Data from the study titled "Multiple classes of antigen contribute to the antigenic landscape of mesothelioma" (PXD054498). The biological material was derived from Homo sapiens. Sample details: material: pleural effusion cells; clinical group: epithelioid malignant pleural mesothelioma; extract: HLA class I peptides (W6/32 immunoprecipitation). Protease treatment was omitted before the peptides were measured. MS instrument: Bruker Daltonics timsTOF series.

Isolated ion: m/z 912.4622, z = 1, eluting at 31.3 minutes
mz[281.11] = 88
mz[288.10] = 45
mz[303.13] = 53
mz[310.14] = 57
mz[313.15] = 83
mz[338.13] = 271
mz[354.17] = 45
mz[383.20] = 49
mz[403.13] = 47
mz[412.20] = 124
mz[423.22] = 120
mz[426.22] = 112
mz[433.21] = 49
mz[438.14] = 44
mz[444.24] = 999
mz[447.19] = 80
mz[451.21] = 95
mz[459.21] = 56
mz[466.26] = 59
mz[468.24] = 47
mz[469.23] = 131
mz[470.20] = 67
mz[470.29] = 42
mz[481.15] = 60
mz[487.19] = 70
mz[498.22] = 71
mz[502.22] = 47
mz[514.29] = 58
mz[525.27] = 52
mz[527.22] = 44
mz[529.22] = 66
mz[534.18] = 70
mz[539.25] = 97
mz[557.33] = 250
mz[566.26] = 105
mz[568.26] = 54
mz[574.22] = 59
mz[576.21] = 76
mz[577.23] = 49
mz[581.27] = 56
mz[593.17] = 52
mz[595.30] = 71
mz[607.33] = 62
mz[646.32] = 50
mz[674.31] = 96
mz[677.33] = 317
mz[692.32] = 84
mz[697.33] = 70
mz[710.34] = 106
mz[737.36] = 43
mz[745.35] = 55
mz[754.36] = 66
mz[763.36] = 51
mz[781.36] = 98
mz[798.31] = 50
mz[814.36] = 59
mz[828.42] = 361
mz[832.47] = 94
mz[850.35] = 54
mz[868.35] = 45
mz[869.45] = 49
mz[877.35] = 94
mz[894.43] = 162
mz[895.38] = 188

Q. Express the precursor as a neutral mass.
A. 911.455 Da. Working: subtract the proton mass 1.00728 from the m/z, then multiply by 1.

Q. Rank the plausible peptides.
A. EPELPGSAL
Match confidence: very high

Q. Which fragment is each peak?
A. 444.24 is y5+; 557.33 is y6+; 469.23 is b4+; 710.34 is b7+; 781.36 is b8+; 426.22 is y5-H2O+; 451.21 is b4-H2O+; 692.32 is b7-H2O+; 763.36 is b8-H2O+; 894.43 is precursor-H2O+; 313.15 is internal PGSA